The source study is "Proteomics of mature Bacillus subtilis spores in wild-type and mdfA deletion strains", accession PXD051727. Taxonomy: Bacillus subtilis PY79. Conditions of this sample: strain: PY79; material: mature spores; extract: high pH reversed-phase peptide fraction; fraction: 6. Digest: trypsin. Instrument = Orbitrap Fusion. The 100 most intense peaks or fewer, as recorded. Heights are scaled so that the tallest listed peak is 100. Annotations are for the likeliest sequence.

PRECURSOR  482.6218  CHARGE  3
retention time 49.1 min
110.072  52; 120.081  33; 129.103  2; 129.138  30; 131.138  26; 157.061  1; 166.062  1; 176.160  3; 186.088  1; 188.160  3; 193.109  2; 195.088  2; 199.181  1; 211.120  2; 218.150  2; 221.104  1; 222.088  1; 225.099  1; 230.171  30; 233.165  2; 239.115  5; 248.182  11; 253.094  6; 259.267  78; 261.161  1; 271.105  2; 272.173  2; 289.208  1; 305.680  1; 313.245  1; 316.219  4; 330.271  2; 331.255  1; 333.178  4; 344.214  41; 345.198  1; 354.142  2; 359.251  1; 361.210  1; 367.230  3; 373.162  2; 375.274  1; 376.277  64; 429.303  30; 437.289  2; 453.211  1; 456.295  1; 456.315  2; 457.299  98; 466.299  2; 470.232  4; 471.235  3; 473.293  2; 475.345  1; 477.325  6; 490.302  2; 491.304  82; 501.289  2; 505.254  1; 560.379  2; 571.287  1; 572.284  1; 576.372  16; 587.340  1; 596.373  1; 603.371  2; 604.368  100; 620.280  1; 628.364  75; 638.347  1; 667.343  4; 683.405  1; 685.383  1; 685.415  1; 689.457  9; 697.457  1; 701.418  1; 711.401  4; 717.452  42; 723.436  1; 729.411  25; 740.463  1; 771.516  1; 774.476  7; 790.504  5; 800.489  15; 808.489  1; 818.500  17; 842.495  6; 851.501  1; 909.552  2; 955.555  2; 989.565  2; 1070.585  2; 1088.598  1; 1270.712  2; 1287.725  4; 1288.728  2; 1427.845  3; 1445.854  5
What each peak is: 376.277 y1, 491.304 y2, 628.364 y3, 729.411 y4, 842.495 y5, 989.565 y6, 344.214 b1, 457.299 b2, 604.368 b3, 717.452 b4, 818.500 b5, 955.555 b6, 1070.585 b7, 359.251 y1-NH3, 473.293 y2-H2O, 305.680 y3-H2O 2+, 711.401 y4-H2O, 587.340 b3-NH3, 800.489 b5-H2O, 316.219 a1, 429.303 a2, 576.372 a3, 689.457 a4, 790.504 a5, 723.436 p 2+, 1445.854 p, 211.120 int. TH-CO, 221.104 int. TH-H2O, 225.099 int. HD-CO, 233.165 int. IF-CO, 239.115 int. TH, 253.094 int. HD, 261.161 int. IF, 354.142 int. THD, 110.072 immonium H, 120.081 immonium F, 230.171 cleaved tag, 129.138 reporter, 131.138 reporter
Best candidate: [TMT6plex]-NIFLTHDK[TMT6plex]
P(correct): 99%
Also possible: nothing close
Elemental formula: C61[13C]8H110N14[15N]2O17 | Error: -0.6 ppm | Matched intensity: 81% | Bonds covered: 7 of 7 | From protein: Penicillin-binding protein 1F (pbpF, P38050) | Neutral mass: 1444.844 Da